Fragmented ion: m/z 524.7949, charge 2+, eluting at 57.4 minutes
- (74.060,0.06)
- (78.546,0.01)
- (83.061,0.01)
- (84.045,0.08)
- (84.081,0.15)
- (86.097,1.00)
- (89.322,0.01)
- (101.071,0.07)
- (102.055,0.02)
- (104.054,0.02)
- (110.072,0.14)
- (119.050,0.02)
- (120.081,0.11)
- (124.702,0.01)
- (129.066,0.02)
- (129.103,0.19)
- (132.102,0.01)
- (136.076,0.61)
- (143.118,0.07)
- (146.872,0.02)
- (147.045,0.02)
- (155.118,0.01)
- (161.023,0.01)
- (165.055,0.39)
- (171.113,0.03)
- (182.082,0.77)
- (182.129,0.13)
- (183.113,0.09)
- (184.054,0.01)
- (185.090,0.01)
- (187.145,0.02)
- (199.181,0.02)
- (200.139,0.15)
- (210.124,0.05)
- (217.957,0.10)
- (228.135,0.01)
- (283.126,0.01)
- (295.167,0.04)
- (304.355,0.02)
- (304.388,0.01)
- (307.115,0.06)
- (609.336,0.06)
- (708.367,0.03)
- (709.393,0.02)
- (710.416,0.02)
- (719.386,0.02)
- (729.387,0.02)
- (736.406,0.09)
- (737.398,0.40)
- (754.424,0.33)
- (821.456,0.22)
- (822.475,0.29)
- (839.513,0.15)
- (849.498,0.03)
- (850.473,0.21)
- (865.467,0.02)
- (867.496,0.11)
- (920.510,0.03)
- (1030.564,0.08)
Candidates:
#1 QVLREAGLY: 99%
Modifications: none
Error: +3.8 ppm
Intensity explained: 64%
Cleavages seen: 4 of 8
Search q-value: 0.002
Protein match: N-alpha-acetyltransferase 15, NatA auxiliary subunit (NAA15, Q9BXJ9)
Residues: 198-206
Taxon: Homo sapiens
Neutral mass: 1047.575 Da
Residues the ladder does not order: Q1-V2, R4-G7
Peaks accounted for:
- (74.060,0.06) ?
- (78.546,0.01) ?
- (83.061,0.01) ?
- (84.045,0.08) imm E-H2O
- (84.081,0.15) ?
- (86.097,1.00) imm L/I
- (89.322,0.01) ?
- (101.071,0.07) a1
- (102.055,0.02) imm E
- (104.054,0.02) ?
- (110.072,0.14) ?
- (119.050,0.02) ?
- (120.081,0.11) ?
- (124.702,0.01) ?
- (129.066,0.02) internal-AG
- (129.103,0.19) ?
- (132.102,0.01) ?
- (136.076,0.61) imm Y
- (143.118,0.07) internal-GL-CO
- (146.872,0.02) ?
- (147.045,0.02) ?
- (155.118,0.01) ?
- (161.023,0.01) ?
- (165.055,0.39) ?
- (171.113,0.03) internal-GL
- (182.082,0.77) y1
- (182.129,0.13) ?
- (183.113,0.09) ?
- (184.054,0.01) ?
- (185.090,0.01) ?
- (187.145,0.02) ?
- (199.181,0.02) ?
- (200.139,0.15) a2
- (210.124,0.05) b2-H2O
- (217.957,0.10) ?
- (228.135,0.01) b2
- (283.126,0.01) ?
- (295.167,0.04) y2
- (304.355,0.02) ?
- (304.388,0.01) ?
- (307.115,0.06) ?
- (609.336,0.06) b5-NH3
- (708.367,0.03) y6
- (709.393,0.02) ?
- (710.416,0.02) ?
- (719.386,0.02) ?
- (729.387,0.02) ?
- (736.406,0.09) b7-H2O
- (737.398,0.40) b7-NH3
- (754.424,0.33) b7
- (821.456,0.22) y7
- (822.475,0.29) ?
- (839.513,0.15) ?
- (849.498,0.03) b8-H2O
- (850.473,0.21) b8-NH3
- (865.467,0.02) ?
- (867.496,0.11) ?
- (920.510,0.03) ?
- (1030.564,0.08) ?

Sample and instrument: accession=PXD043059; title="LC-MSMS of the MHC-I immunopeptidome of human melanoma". The sample under study is from Homo sapiens. The sample: extract: MHC class I immunoprecipitated peptides. Enzyme field: none; sample not digested. Measured on orbitrap.